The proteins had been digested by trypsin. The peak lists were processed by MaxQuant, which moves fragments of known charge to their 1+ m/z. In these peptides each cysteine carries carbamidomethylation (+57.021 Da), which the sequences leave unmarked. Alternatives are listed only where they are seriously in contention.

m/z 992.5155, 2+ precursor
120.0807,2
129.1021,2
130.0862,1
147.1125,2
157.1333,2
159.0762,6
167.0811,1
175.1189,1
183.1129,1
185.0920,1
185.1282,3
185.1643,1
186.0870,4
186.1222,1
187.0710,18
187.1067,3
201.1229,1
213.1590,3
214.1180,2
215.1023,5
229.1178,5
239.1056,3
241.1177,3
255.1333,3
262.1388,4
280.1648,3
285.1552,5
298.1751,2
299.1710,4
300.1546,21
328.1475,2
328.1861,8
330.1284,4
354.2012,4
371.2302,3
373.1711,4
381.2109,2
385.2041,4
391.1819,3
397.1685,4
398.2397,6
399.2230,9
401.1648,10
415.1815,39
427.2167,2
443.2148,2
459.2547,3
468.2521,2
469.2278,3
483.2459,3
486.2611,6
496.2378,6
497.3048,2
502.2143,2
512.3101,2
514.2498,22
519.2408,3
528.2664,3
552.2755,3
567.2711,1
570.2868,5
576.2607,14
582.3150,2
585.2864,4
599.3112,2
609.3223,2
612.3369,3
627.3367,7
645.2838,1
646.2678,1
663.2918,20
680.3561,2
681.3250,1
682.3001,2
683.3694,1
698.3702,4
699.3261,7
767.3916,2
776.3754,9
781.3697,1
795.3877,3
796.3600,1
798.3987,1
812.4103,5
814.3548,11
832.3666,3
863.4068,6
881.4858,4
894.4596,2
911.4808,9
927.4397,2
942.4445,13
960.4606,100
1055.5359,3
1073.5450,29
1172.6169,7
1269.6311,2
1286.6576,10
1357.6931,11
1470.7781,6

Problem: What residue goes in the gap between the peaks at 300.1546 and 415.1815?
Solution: The spacing of 115.0269 matches aspartate (D), whose residue mass is 115.0269.

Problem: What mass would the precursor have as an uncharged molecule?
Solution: With 1.00728 as the proton mass, (m/z − 1.00728) × 2 = 1983.016 Da.

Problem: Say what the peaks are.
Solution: y1-H2O at 129.1021, y1-NH3 at 130.0862, y1 at 147.1125, int. AL-CO at 157.1333, a2 at 159.0762, int. PS-H2O at 167.0811, int. SL-H2O at 183.1129, int. PS at 185.0920, int. AL at 185.1282, int. VL-CO at 185.1643, int. AN at 186.0870, int. NV-CO at 186.1222, b2 at 187.0710, int. DV-CO at 187.1067, int. SL at 201.1229, int. VL at 213.1590, int. NV at 214.1180, int. DV at 215.1023, int. LD at 229.1178, y2 at 262.1388, int. IPS-H2O at 280.1648, int. ANV at 285.1552, int. IPS at 298.1751, int. LAN at 299.1710, b3 at 300.1546, int. LDV at 328.1861, y3-H2O at 373.1711, int. PSLS at 385.2041, y3 at 391.1819, b4-H2O at 397.1685, int. VLAN at 398.2397, int. ALDV at 399.2230, b4 at 415.1815, b5-H2O at 496.2378, y4-NH3 at 502.2143, b5 at 514.2498, y4 at 519.2408, y10-H2O++ at 528.2664, int. PSLSGQ at 570.2868, y5 at 576.2607, b6-H2O at 609.3223, b6 at 627.3367, y6-H2O at 645.2838, y6-NH3 at 646.2678, y6 at 663.2918, b7-H2O at 680.3561, b7 at 698.3702, y7 at 776.3754, b8-NH3 at 795.3877, b8 at 812.4103, y8 at 863.4068, b9-NH3 at 894.4596, b9 at 911.4808, y9-H2O at 942.4445, y9 at 960.4606, y10-H2O at 1055.5359, y10 at 1073.5450, y11 at 1172.6169, y12-NH3 at 1269.6311, y12 at 1286.6576, y13 at 1357.6931, y14 at 1470.7781

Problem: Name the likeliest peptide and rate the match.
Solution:
1. DALDVLANVIPSLSGQEDK - near certain, 99%

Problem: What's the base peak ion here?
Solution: The ion y9 gives the peak at m/z 960.4606; it corresponds to the last 9 residues (PSLSGQEDK), charge 1+.

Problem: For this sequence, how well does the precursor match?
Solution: Calc. m/z 992.5153, error +0.2 ppm.

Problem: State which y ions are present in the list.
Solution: y1, y2, y3, y4, y5, y6, y7, y8, y9, y10, y11, y12, y13 and y14.

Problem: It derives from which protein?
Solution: Coatomer subunit beta (LOC118263235, A0A9R0CVX8, Spodoptera frugiperda), residues 475 to 493 (not unique: other genes encoding it, 1).